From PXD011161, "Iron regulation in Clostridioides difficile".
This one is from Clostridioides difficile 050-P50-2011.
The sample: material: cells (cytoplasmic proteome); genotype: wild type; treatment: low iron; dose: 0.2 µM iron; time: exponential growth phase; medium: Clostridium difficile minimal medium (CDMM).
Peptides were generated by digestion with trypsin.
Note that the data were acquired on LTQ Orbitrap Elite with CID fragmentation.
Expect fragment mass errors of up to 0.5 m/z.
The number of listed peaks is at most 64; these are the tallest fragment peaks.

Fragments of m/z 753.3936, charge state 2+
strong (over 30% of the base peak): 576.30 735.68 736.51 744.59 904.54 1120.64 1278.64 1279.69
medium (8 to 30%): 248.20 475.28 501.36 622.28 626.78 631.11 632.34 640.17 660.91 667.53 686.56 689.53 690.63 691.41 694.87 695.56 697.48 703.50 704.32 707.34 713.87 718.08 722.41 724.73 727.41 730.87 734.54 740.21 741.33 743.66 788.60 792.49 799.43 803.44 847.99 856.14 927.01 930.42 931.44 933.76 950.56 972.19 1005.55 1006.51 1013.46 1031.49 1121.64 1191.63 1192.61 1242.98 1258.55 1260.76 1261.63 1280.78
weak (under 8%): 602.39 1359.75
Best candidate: VQSADTTNITNITK (prob. 99%)
Mods: none | Elemental formula: C62H108N18O25 | Precursor mass error: -0.4 ppm | Matched intensity: 52% | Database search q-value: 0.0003
Peak labels: y2 at 248.20, y4 at 475.28, b5 at 501.36, y5 at 576.30, b6 at 602.39, y6 at 689.53, p-H2O++ at 744.59, b8-H2O at 799.43, y7 at 803.44, y8 at 904.54, b9 at 930.42, b9 13C at 931.44, y9 at 1005.55, y9 13C at 1006.51, b10-H2O at 1013.46, b10 at 1031.49, y10 at 1120.64, y10 13C at 1121.64, y11 at 1191.63, y11 13C at 1192.61, b12 at 1258.55, y12-NH3 at 1261.63, y12 at 1278.64, y12 13C at 1279.69, b13 at 1359.75